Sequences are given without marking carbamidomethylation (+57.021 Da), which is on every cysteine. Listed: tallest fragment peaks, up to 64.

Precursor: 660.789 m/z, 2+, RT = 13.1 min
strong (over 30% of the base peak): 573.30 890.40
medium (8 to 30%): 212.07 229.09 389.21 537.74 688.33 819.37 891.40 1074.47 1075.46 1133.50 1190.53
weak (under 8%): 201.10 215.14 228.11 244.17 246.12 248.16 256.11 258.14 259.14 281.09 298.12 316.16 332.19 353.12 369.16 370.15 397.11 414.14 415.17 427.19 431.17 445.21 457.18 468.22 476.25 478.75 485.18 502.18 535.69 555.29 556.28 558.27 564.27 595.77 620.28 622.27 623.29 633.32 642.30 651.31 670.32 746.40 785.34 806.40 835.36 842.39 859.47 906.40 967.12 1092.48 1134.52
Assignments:
y3 +GQK	332.19
y4 +G	389.21
y5 +S	476.25
y6 +P	573.30
y7 +D	688.33
y8 +M	819.37
y9 +A	890.40
y10 +W(ox)	1092.48
b2 +NN	229.09
b3 +W(ox)	431.17
y2-NH3	258.14
y6-H2O	555.29
y6-NH3	556.28
y7-H2O	670.32
y10-H2O	1074.47
y10-NH3	1075.46
y10-H2O^2	537.74
b2-NH3	212.07
b3-NH3	414.14
b4-NH3	485.18
a2	201.10
internal PSGGQ	427.19
Candidates:
  NNW(ox)AMDPSGGQK: 0.98
Calculated monoisotopic mass: 1319.5564 Da

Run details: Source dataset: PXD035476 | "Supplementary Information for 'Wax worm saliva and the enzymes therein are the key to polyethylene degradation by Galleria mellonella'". The sample under study is from Galleria mellonella. The sample: material: saliva; time: larva; medium: beeswax. The protease used was trypsin. The spectra were recorded on Q Exactive HF.